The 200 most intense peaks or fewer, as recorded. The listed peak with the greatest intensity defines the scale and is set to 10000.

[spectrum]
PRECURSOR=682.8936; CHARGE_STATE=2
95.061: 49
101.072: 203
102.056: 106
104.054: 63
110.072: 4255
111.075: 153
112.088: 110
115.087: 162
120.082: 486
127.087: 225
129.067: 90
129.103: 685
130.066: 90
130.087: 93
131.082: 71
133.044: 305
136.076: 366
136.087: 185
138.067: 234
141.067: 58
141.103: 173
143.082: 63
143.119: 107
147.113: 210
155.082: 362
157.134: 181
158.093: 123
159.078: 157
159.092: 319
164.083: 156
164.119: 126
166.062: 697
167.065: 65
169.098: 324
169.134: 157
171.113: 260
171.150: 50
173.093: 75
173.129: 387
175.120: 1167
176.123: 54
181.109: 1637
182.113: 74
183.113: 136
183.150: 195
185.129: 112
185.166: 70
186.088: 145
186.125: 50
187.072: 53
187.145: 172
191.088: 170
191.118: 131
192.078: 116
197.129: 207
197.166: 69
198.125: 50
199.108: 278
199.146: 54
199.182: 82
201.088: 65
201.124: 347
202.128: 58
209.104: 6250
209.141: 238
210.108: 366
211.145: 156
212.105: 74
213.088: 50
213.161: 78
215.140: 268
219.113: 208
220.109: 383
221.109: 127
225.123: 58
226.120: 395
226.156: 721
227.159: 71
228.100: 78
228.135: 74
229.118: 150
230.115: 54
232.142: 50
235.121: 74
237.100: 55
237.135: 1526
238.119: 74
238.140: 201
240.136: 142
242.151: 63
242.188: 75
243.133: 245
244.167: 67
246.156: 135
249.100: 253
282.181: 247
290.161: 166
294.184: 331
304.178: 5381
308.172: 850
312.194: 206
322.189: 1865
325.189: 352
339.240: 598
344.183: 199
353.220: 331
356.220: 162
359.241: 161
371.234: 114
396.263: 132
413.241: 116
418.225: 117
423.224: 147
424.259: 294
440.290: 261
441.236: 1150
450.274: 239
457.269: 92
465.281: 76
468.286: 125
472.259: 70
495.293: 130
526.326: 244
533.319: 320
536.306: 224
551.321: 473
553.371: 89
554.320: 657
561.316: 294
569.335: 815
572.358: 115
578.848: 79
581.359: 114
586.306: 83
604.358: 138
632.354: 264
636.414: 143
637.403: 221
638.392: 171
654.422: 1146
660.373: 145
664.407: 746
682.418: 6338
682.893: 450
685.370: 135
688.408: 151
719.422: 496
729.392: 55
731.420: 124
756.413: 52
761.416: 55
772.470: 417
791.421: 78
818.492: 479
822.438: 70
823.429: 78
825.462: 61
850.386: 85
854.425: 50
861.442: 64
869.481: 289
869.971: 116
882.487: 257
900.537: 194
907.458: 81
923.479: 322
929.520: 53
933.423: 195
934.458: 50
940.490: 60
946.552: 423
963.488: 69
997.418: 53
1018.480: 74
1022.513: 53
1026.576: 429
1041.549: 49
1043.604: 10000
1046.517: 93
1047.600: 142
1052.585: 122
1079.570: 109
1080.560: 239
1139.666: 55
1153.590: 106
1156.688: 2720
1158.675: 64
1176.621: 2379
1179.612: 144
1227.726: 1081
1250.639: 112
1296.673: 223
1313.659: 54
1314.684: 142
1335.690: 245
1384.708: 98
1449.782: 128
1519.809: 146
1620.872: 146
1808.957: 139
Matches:
* HALPQVFNVALR, 0.99
Modifications: none; Formula: C63H101N19O15; Calculated mass: 1363.7725 Da; Error: +0.1 ppm; Backbone bonds with an ion: 9 of 11; Observed mass: 1363.773 Da
Interpreted peaks:
- Q immonium, 101.072
- H immonium, 110.072
- H immonium 13C, 111.075
- R-NH3 immonium, 112.088
- F immonium, 120.082
- internal-VA-CO, 143.119
- internal-AL-CO, 157.134
- y1-NH3+, 158.093
- internal-VA, 171.113
- y1+, 175.120
- y1+ 13C, 176.123
- a2+, 181.109
- a2+ 13C, 182.113
- internal-LP-CO, 183.150
- internal-AL, 185.129
- internal-PQ-CO, 198.125
- b2+, 209.104
- b2+ 13C, 210.108
- internal-LP, 211.145
- internal-PQ, 226.120
- internal-QV, 228.135
- internal-ALP, 282.181
- b3-H2O+, 304.178
- b3+, 322.189
- internal-PQV, 325.189
- y3+, 359.241
- internal-PQVF, 472.259
- y5+, 572.358
- y10++, 578.848
- p++, 682.893
- internal-PQVFNV, 685.370
- y6+, 719.422
- y7+, 818.492
- y8-NH3+, 929.520
- y8+, 946.552
- y9-NH3+, 1026.576
- y9+, 1043.604
- y10-NH3+, 1139.666
- y10+, 1156.688
- y11+, 1227.726

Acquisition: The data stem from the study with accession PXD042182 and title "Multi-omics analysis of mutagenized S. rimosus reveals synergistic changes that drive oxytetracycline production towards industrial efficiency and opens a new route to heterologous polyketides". In terms of species, the sample is from Streptomyces rimosus subsp. rimosus. Recorded for this sample: material: cells. The protease here was trypsin. What were the spectra measured on? Q Exactive HF. These are deconvoluted peaks, so an ion of higher charge, the precursor included, can appear at its 1+ m/z.